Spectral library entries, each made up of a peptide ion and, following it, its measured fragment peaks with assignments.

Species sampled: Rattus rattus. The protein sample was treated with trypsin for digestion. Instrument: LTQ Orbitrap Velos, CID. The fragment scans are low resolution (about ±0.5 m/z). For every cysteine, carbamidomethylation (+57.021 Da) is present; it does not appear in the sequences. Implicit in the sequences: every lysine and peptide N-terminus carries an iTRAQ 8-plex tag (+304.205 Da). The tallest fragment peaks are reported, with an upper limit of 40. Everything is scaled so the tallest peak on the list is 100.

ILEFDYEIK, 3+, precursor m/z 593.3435
282.86 8 y(2)^2
293.21 5
418.41 11 b(1)
428.93 5 y(4)^2
450.42 5
451.40 100 y(1)
452.40 11 y(1) iso1
509.53 6
531.39 9 b(2)
543.43 7 b(6)^2
545.36 18
555.16 5
563.42 4
564.44 49 y(2)
565.45 9 y(2) iso1
603.30 3
608.01 21 b(7)^2
624.33 9 y(7)^2
660.46 15 b(3)
664.32 8 b(8)^2
664.99 6
693.53 16 y(3)
694.52 4 y(3) iso1
737.60 24
738.59 4
763.73 5
779.31 4
780.32 10
781.02 5
797.42 5
807.62 7 b(4)
817.29 15
818.00 5
856.59 4 y(4)
922.61 23 b(5)
923.60 9 b(5) iso1
1085.63 8 b(6)
1086.72 3 b(6) iso1
1214.65 31 b(7)
1215.64 19 b(7) iso1
Match confidence: firm

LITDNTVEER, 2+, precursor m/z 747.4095
269.25 5
287.23 5 y(2)-NH3
304.25 44 y(2)
305.29 16
390.38 19 a(1)
417.40 8
418.36 100 b(1)
419.34 14 b(1) iso1
501.30 10
503.42 8 a(2)
531.38 29 b(2)
532.35 13 y(4)
588.28 5
614.47 8 b(3)-H2O
615.50 5
616.36 9 y(5)-NH3
632.46 9 b(3)
633.40 8 y(5)
749.48 10
861.61 5 b(5)
862.50 13 y(7)
863.64 5 y(7) iso1
962.71 5 b(6)
963.56 53 y(8)
964.55 26 y(8) iso1
965.54 7
1058.62 5 y(9)-H2O
1059.60 5
1061.67 5 b(7)
1076.60 65 y(9)
1077.57 42 y(9) iso1
1078.69 7
1172.64 6 b(8)-H2O
1189.64 67
1190.65 55
1191.69 23
1275.69 9
1276.66 6
1319.72 5 b(9)
1349.83 6
Match confidence: firm

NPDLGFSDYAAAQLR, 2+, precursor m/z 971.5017
418.48 7
419.34 72 b(1)
420.32 10 b(1) iso1
516.32 4 b(2)
558.40 5 y(5)
629.49 5 y(6)
631.43 33 b(3)
632.42 8 b(3) iso1
744.54 11 b(4)
791.99 4
792.60 59 y(7)
793.56 24 y(7) iso1
801.55 6 b(5)
907.59 7 y(8)
920.65 5 a(6)
994.61 13 y(9)
995.64 5 y(9) iso1
1141.64 11 y(10)
1142.62 4 y(10) iso1
1150.62 26 b(8)
1151.64 15 b(8) iso1
1198.63 31 y(11)
1199.64 16 y(11) iso1
1311.70 49 y(12)
1312.71 34 y(12) iso1
1313.66 7 b(9)
1426.73 9 y(13)
1427.70 5 y(13) iso1
1505.78 8 y(14)-H2O
1506.76 6
1523.79 100 y(14)
1524.75 82 y(14) iso1
1525.74 13
1620.76 9
1621.72 5
1637.73 48
1638.77 44
1639.78 8
1723.81 8
1724.86 7
Match confidence: firm

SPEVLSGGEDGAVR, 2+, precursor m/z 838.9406
362.32 4
374.30 33
392.32 30 b(1)
402.33 38 y(4)
403.29 5 y(4) iso1
517.27 10 y(5)
575.90 9
600.32 3 b(3)-H2O
618.38 10 b(3)
689.57 6 a(4)
699.48 4 b(4)-H2O
703.47 3 y(7)
717.48 15 b(4)
760.43 13 y(8)
761.40 4 y(8) iso1
775.48 4
782.56 3
806.31 6
847.49 18 y(9)
848.46 7 y(9) iso1
899.61 3 b(6)-H2O
917.59 4 b(6)
960.52 23 y(10)
961.54 10 y(10) iso1
1059.58 14 y(11)
1060.63 7 y(11) iso1
1160.64 4 b(9)
1188.62 5 y(12)
1257.64 7 b(10)-H2O
1258.62 3 b(10)-H2O iso1
1275.64 20 b(10)
1276.67 10 b(10) iso1
1285.63 100 y(13)
1286.62 65 y(13) iso1
1354.63 6
1365.67 6
1372.65 62
1373.67 41
1458.66 7
1459.69 4
Match confidence: firm

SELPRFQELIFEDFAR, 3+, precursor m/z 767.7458
392.34 11 b(1)
393.33 54 y(3)
451.37 13
508.13 21 y(4)
521.28 24 b(2)
634.44 21 b(3) or y(10)^2
637.53 14
646.27 16
647.09 14
695.50 13
702.90 23 b(9)^2
703.59 20
735.39 19
739.53 21
784.46 20 y(6)
804.65 12
834.75 18 y(13)^2
856.63 12
891.33 54 y(14)^2
892.21 13
897.70 28 b(12)^2 or y(7)
898.49 21
932.99 39
933.63 22
941.40 15
943.46 15
946.81 13
954.99 42 b(13)^2
955.83 70 y(15)^2
999.33 100
1000.26 54
1010.67 21 y(8)
1011.69 13 y(8) iso1
1041.92 15
1069.32 13
1070.39 14
1079.33 21
1080.34 14
1101.98 18
1102.69 14
Match confidence: firm

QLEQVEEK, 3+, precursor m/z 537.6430
201.16 6
219.22 5
229.12 4
259.17 4
281.13 4
282.03 5
305.33 4
338.40 7
346.40 10
355.45 5 y(3)^2
402.40 14 b(4)^2
404.91 9 y(4)^2
433.33 24 b(1)
437.95 7
450.53 4
451.59 100 b(5)^2 or y(1)
452.35 26
459.97 6 y(5)-H2O^2
468.66 7
486.21 5
505.07 6
546.35 15 b(2)
562.34 8 y(2)-H2O
580.44 60 y(2)
581.36 16 y(2) iso1
589.96 5 y(7)^2
599.34 4
654.06 15
675.46 20 b(3)
691.45 8 y(3)-H2O
696.10 6
697.11 11
709.47 45 y(3)
710.46 11 y(3) iso1
803.52 41 b(4)
804.57 12 b(4) iso1
808.52 8 y(4)
902.58 20 b(5)
903.60 6 b(5) iso1
1031.62 5 b(6)
Match confidence: firm